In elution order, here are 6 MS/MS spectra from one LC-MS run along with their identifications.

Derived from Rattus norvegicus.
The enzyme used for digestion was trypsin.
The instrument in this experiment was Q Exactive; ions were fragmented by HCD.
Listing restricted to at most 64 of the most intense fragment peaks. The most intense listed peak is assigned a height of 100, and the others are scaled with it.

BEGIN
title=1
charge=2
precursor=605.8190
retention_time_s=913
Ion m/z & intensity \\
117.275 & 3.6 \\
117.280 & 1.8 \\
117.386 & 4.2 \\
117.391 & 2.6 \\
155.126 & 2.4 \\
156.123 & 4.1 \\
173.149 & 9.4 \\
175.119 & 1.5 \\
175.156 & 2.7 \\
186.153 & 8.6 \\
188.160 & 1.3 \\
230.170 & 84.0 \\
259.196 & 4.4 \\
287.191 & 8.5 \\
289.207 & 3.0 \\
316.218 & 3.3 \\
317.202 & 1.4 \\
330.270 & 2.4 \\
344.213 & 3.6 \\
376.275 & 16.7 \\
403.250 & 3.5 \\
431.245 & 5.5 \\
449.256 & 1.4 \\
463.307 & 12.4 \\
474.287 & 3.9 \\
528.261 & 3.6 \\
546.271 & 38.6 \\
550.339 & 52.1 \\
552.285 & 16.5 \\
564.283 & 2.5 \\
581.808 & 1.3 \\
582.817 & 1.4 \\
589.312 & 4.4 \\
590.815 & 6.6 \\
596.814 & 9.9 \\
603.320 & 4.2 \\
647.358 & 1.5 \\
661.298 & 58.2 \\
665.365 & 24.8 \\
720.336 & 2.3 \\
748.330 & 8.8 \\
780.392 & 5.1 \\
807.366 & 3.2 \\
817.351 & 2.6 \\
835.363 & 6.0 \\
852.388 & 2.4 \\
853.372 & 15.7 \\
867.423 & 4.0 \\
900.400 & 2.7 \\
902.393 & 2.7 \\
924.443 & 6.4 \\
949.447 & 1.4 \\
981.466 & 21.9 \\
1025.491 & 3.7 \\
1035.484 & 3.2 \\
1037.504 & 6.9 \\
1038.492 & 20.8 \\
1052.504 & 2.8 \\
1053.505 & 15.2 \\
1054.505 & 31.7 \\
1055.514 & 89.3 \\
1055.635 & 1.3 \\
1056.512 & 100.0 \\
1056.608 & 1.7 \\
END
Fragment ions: y1 376.275 | y2 463.307 | y3 550.339 | y4 665.365 | y5 780.392 | y6 867.423 | y7 924.443 | b1 287.191 | b2 344.213 | b3 431.245 | b4 546.271 | b5 661.298 | b6 748.330 | b7 835.363 | y4-H2O 647.358 | b4-H2O 528.261 | b7-H2O 817.351 | a1 259.196 | a2 316.218 | a3 403.250 | a6 720.336 | a7 807.366 | precursor-H2O^2 596.814 | cleaved tag 230.170
Best candidate: [TMT6plex]-GGSDDSSK[TMT6plex]
Assignment confidence: 0.99
Modified residues: a TMT 6/10/11-plex tag on the N-terminus and a TMT 6/10/11-plex tag on K8; Chemical formula: C43[13C]8H85N11[15N]2O20; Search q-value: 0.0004; Order not shown by the fragments: none

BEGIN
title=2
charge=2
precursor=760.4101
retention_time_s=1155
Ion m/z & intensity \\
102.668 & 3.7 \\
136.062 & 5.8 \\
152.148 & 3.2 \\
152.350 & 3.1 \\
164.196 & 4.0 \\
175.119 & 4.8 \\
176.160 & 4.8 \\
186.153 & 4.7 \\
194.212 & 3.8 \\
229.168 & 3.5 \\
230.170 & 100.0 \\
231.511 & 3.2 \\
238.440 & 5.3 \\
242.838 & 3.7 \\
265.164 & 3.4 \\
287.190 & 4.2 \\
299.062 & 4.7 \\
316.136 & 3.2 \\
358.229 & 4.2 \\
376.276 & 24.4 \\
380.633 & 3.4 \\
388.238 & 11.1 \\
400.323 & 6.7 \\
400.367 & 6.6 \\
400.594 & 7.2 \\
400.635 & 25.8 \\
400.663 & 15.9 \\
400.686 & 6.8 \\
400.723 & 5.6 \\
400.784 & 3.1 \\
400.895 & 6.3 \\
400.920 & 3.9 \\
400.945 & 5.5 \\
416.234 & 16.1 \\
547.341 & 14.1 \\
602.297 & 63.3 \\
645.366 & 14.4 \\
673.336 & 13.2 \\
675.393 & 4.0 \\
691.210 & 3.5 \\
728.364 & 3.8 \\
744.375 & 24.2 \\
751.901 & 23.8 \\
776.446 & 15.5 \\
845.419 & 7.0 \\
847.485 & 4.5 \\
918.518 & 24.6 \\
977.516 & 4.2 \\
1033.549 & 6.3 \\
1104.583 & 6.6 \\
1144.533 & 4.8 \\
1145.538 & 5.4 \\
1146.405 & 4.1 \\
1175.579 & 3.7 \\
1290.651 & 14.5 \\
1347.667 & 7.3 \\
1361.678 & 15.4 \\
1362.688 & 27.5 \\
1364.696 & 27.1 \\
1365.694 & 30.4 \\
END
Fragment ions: y1 376.276 | y3 547.341 | y4 675.393 | y5 776.446 | y6 847.485 | y7 918.518 | y8 1033.549 | y9 1104.583 | b1 287.190 | b2 416.234 | b4 602.297 | b5 673.336 | b6 744.375 | b7 845.419 | b10 1144.533 | a2 388.238 | precursor-NH3^2 751.901 | cleaved tag 230.170 | b10+i 1145.538
Best candidate: [TMT6plex]-GEADAATQGNK[TMT6plex]
Assignment confidence: 0.99
Modified residues: a TMT 6/10/11-plex tag on the N-terminus and a TMT 6/10/11-plex tag on K11; Chemical formula: C57[13C]8H108N16[15N]2O23; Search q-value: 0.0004; Order not shown by the fragments: G9-N10

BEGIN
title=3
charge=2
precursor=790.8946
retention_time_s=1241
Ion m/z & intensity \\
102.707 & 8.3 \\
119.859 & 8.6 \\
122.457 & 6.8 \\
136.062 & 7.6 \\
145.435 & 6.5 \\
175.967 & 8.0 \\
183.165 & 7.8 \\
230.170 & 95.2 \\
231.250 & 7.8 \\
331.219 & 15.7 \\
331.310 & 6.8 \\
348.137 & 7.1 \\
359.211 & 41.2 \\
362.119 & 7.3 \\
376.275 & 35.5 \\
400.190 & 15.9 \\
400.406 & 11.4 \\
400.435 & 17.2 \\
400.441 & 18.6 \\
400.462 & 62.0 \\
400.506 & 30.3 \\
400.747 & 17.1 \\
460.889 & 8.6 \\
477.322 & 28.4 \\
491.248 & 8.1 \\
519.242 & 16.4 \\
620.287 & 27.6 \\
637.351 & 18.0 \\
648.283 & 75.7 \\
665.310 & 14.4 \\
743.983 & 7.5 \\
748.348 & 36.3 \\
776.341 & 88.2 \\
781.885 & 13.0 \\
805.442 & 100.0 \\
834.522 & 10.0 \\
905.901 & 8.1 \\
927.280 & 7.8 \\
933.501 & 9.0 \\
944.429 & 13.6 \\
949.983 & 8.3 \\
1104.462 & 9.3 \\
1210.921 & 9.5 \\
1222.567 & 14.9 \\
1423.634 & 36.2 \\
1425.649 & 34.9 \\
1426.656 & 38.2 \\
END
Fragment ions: y1 376.275 | y2 477.322 | y3 637.351 | y5 805.442 | y6 933.501 | y8 1222.567 | b1 359.211 | b2 519.242 | b3 648.283 | b4 776.341 | b6 944.429 | b7 1104.462 | a1 331.219 | a2 491.248 | a3 620.287 | a4 748.348 | precursor-H2O^2 781.885 | cleaved tag 230.170
Best candidate: [TMT6plex]-EC[Carbamidomethyl]EQPAC[Carbamidomethyl]TK[TMT6plex]
Assignment confidence: 0.99
Modified residues: a TMT 6/10/11-plex tag on the N-terminus, carbamidomethylation on C2, carbamidomethylation on C7 and a TMT 6/10/11-plex tag on K9; Chemical formula: C59[13C]8H111N15[15N]2O22S2; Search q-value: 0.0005; Order not shown by the fragments: P5-A6

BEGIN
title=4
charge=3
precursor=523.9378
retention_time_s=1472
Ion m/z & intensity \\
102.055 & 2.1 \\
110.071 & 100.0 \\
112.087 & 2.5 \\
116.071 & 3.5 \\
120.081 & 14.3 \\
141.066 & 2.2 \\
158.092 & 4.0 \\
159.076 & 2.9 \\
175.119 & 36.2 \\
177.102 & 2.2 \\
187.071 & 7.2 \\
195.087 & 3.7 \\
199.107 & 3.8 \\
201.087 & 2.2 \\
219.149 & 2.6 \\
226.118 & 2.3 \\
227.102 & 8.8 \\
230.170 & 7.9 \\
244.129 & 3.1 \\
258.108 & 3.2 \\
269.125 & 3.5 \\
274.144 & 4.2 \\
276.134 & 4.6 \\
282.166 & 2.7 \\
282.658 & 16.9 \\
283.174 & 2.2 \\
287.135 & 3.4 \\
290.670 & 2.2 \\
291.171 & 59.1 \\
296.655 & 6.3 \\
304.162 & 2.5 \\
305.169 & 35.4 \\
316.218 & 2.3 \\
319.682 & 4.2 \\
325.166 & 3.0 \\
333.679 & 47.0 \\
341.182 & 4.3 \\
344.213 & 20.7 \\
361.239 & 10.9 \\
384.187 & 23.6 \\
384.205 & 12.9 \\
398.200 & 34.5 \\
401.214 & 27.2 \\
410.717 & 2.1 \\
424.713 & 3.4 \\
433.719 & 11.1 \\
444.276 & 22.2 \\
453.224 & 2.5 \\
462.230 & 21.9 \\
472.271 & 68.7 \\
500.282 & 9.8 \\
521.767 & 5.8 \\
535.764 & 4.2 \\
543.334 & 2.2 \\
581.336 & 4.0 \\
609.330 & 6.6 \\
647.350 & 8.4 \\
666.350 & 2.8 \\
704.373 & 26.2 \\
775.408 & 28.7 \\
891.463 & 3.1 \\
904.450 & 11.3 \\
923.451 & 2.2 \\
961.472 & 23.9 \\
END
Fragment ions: y1 175.119 | y2 304.162 | y3 401.214 | y4 500.282 | y5 647.350 | y6 704.373 | y7 775.408 | y8 904.450 | y9 961.472 | b1 344.213 | b2 472.271 | b3 609.330 | b3^2 305.169 | b4 666.350 | b4^2 333.679 | b5^2 398.200 | b6^2 433.719 | b7 923.451 | b7^2 462.230 | b8^2 535.764 | y1-NH3 158.092 | y2-NH3 287.135 | y3-NH3 384.187 | b3-NH3^2 296.655 | b4-NH3^2 325.166 | b6-H2O^2 424.713 | b7-H2O^2 453.224 | a1 316.218 | a2 444.276 | a3 581.336 | int(GE-CO) 159.076 | int(GE) 187.071 | int(HG) 195.087 | int(PE-CO) 199.107 | int(EA) 201.087 | int(PE) 227.102 | int(GEA) 258.108 | int(AGF) 276.134 | E immonium 102.055 | H immonium 110.071 | R-NH3 immonium 112.087 | F immonium 120.081 | cleaved tag 230.170
Best candidate: [TMT6plex]-NQHGEAGFVPER
Assignment confidence: 0.99
Modified residues: a TMT 6/10/11-plex tag on the N-terminus; Chemical formula: C65[13C]4H105N20[15N]O21; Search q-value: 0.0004; Order not shown by the fragments: none

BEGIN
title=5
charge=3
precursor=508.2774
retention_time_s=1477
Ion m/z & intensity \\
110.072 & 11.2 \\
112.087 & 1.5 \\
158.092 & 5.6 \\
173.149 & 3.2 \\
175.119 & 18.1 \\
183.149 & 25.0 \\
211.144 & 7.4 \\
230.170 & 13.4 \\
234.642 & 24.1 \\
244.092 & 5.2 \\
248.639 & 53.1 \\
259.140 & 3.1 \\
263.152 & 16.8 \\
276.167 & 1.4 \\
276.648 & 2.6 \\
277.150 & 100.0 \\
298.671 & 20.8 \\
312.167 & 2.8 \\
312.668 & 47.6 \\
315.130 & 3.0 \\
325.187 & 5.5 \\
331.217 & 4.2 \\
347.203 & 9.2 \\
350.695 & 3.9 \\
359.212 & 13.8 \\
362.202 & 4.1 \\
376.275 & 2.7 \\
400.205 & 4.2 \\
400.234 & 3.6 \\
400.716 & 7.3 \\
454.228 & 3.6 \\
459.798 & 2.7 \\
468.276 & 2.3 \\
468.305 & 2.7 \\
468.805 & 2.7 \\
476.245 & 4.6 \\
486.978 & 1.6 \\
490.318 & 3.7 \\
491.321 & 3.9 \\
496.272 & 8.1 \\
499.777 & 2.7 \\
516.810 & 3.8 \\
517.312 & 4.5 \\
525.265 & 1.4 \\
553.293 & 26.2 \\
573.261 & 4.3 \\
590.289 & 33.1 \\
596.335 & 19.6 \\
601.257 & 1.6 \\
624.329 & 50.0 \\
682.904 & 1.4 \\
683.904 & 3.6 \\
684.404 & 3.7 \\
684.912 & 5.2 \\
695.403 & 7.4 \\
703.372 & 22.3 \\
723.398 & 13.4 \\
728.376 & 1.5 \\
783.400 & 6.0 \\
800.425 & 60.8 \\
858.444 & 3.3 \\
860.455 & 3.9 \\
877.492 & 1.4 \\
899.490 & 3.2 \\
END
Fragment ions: y1 175.119 | y2 276.167 | y3 347.203 | y4 476.245 | y5 590.289 | y6 703.372 | y7 800.425 | y7^2 400.716 | y8 899.490 | b1 359.212 | b2 496.272 | b2^2 248.639 | b3 553.293 | b3^2 277.150 | b4 624.329 | b4^2 312.668 | b5 723.398 | b5^2 362.202 | y1-NH3 158.092 | y2-NH3 259.140 | y5-NH3 573.261 | y7-NH3 783.400 | a1 331.217 | a2 468.276 | a4 596.335 | a5 695.403 | int(PL-CO) 183.149 | int(PL) 211.144 | int(NE) 244.092 | int(NEA) 315.130 | int(PLN) 325.187 | int(PLNE) 454.228 | int(PLNEA) 525.265 | H immonium 110.072 | R-NH3 immonium 112.087 | cleaved tag 230.170
Best candidate: [TMT6plex]-EHGAVPLNEATR
Assignment confidence: 0.99
Modified residues: a TMT 6/10/11-plex tag on the N-terminus; Chemical formula: C62[13C]4H108N19[15N]O21; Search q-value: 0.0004; Order not shown by the fragments: none

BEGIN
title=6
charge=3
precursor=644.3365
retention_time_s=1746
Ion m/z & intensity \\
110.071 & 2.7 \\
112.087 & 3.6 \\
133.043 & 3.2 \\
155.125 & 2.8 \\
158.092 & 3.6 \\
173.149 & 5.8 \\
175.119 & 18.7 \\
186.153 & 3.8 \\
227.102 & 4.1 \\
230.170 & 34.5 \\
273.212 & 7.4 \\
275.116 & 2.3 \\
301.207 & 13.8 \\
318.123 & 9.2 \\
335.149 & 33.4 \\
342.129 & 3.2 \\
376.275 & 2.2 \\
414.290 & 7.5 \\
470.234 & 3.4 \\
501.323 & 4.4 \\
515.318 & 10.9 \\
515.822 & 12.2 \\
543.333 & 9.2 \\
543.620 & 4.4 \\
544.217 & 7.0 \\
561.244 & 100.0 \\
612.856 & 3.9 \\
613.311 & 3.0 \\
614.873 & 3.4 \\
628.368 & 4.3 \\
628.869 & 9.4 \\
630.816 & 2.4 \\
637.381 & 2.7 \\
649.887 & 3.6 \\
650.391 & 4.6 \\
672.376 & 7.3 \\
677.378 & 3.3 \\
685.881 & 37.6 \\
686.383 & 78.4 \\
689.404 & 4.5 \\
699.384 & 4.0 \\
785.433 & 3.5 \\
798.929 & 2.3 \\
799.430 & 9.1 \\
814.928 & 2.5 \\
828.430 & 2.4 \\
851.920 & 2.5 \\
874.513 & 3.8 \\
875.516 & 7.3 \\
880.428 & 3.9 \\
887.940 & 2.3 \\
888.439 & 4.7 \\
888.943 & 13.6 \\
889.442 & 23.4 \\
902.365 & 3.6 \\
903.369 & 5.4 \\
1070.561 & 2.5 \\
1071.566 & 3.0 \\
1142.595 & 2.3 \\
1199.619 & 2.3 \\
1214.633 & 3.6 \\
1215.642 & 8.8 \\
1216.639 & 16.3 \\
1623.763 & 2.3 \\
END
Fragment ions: y1 175.119 | y2 335.149 | y4 561.244 | y7 902.365 | b1 301.207 | b2 414.290 | b3 543.333 | b4 672.376 | b5^2 515.318 | b7^2 628.368 | b8^2 685.881 | b10^2 798.929 | y1-NH3 158.092 | y2-NH3 318.123 | y4-NH3 544.217 | a1 273.212 | int(PE) 227.102 | int(PED) 342.129 | int(K[TMT6plex]PED) 699.384 | R-NH3 immonium 112.087 | C(cam) immonium 133.043 | cleaved tag 230.170 | b5^2+i 515.822
Best candidate: [TMT6plex]-ALEEK[TMT6plex]PEDPEC[Carbamidomethyl]R
Assignment confidence: 0.99
Modified residues: a TMT 6/10/11-plex tag on the N-terminus, a TMT 6/10/11-plex tag on K5 and carbamidomethylation on C11; Chemical formula: C76[13C]8H137N19[15N]2O28S; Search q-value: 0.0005; Order not shown by the fragments: P6-E7, P9-E10